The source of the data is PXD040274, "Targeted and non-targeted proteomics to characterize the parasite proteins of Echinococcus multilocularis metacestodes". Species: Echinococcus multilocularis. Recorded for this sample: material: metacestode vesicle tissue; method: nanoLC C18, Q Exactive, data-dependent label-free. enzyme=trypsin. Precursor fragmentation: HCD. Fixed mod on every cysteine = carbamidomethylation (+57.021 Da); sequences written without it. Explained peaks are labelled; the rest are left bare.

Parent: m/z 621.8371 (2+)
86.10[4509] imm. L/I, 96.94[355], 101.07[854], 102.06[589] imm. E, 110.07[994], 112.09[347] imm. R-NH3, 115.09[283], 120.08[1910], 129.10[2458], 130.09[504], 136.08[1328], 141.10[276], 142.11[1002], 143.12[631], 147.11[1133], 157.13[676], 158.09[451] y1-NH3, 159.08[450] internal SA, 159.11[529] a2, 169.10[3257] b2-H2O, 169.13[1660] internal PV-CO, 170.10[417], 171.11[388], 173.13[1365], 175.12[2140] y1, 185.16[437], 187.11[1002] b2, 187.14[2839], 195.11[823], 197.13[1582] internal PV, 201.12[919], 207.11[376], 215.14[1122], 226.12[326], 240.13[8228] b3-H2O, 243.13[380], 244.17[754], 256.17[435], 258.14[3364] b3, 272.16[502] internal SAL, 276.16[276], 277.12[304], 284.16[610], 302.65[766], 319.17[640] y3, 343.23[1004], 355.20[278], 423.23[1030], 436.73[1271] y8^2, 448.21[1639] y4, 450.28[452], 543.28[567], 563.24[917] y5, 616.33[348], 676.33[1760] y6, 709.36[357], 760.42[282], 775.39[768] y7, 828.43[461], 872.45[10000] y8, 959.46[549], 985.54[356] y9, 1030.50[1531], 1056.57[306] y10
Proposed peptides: {"VSALPVIDESGR": "99%"}
Modified residues: none
Chemical formula: C53H91N15O19
Calculated monoisotopic mass: 1241.6616 Da
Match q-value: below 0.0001
Protein match: 5' AMP activated protein kinase subunit gamma (EmuJ_001024900, A0A068YJU3)
Protein positions: 250-261
Protein's organism: Echinococcus multilocularis
Measured neutral mass: 1241.660 Da